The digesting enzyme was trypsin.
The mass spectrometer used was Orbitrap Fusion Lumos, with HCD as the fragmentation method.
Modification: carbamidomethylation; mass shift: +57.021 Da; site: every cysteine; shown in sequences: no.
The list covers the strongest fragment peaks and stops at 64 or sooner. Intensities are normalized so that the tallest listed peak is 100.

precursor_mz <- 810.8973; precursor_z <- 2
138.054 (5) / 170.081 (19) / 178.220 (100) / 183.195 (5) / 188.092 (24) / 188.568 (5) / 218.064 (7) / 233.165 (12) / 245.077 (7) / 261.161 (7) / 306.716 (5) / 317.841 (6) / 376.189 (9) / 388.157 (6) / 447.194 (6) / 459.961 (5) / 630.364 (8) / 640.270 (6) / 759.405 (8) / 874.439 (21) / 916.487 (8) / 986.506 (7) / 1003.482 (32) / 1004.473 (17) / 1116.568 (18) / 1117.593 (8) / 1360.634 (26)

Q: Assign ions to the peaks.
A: 233.165 -> a(2)+ | 261.161 -> b(2)+ | 376.189 -> b(3)+ | 630.364 -> y(5)+ | 759.405 -> y(6)+ | 874.439 -> y(7)+ | 1003.482 -> y(8)+ | 1116.568 -> y(9)+ | 1360.634 -> y(11)+

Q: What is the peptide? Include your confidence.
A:
* FLDELEDEAK(gg)AAR (high, 99%)

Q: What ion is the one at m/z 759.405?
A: The signal at m/z 759.405 is annotated y(6)+: the last 6 residues (EAKAAR), charge 1+.

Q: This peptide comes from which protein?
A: Cytochrome c oxidase assembly factor 3 homolog, mitochondrial (COA3, Q9Y2R0), residues 84 to 96.